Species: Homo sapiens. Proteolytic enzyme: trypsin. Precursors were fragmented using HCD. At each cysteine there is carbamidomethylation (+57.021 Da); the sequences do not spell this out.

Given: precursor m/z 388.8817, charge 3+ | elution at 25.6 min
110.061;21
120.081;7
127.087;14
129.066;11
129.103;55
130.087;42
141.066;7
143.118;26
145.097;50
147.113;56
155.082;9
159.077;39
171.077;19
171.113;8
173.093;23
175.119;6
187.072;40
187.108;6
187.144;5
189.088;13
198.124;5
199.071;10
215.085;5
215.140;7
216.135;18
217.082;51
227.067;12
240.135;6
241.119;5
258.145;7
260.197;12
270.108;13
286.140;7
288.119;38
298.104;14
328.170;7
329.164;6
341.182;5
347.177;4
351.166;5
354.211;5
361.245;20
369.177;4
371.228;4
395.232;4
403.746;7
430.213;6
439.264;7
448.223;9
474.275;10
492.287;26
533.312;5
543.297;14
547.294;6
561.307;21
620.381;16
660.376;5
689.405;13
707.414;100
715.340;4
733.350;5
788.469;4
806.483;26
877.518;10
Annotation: 147.11 [y1 +K], 260.20 [y2 +I], 361.25 [y3 +T], 492.29 [y4 +M], 620.38 [y5 +K], 707.41 [y6 +S], 354.21 [y6++], 806.48 [y7 +V], 403.75 [y7++], 877.52 [y8 +A], 439.26 [y8++], 173.09 [b2 +AT], 288.12 [b3 +D], 129.10 [y1-H2O], 130.09 [y1-NH3], 474.28 [y4-H2O], 689.41 [y6-H2O], 788.47 [y7-H2O], 395.23 [y7-NH3++], 155.08 [b2-H2O], 270.11 [b3-H2O], 145.10 [a2], 143.12 [int AV-CO], 159.08 [int DA-CO], 171.11 [int AV], 187.07 [int DA], 187.11 [int VS], 187.14 [int TI-CO], 189.09 [int TD-CO], 198.12 [int SK-H2O], 199.07 [int TD-H2O], 215.14 [int TI], 216.14 [int SK], 217.08 [int TD], 240.14 [int AVS-H2O], 258.15 [int AVS], 286.14 [int DAV], 329.16 [int SKM-H2O], 347.18 [int SKM], 448.22 [int SKMT]
Proposed peptides:
  ATDAVSKMTIK (99%)
Elemental formula: C49H89N13O17S | Theoretical neutral mass: 1163.6220 Da | Mass error: +1.1 ppm | Measured neutral mass: 1163.623 Da